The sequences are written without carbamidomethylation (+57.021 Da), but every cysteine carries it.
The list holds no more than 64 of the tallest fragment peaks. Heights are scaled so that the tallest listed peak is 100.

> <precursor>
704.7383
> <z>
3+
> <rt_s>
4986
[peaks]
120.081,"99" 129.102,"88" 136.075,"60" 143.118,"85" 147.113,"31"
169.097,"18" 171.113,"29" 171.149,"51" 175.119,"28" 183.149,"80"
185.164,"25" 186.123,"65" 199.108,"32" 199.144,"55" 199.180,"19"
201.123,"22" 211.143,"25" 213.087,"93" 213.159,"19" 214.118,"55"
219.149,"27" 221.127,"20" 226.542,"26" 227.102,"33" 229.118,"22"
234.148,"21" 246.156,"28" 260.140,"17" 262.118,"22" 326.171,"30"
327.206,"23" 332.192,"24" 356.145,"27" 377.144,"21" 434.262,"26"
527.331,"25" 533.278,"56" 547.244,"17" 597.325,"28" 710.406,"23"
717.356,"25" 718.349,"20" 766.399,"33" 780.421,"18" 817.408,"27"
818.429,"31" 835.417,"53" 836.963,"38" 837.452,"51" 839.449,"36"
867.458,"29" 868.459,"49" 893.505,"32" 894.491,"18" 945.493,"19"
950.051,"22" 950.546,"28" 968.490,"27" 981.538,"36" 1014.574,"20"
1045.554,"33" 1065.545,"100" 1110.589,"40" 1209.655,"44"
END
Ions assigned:
y1 +R 175.119
y2 +A 246.156
y8 945.493
y14^2 780.421
y15^2 +I 836.963
y16^2 +I 893.505
y17^2 +I 950.051
b2 +NV 214.118
b3 +I 327.206
b7-17 710.406
a2 186.123
y17^2 M+1 950.546
Potential peptides:
  NVIIISSVNKVVKDIEDAR (90%)
Calculated monoisotopic mass: 2111.1950 Da
Precursor error: -0.9 ppm
Share of listed intensity explained: 16%
Bond coverage: 7 of 18
Protein match: Response regulator consisting of a CheY-like receiver domain and a Fis-type HTH domain protein (Ferpe_0854, H9UBS6)
Location: 132-150

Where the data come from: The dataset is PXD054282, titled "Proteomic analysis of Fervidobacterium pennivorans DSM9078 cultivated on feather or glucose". The sample derives from Fervidobacterium pennivorans DSM 9078. Recorded for this sample: strain: DSM 9078; genome: CP003260. The digestion used trypsin. Measurements were performed with Orbitrap Exploris 480 as the instrument.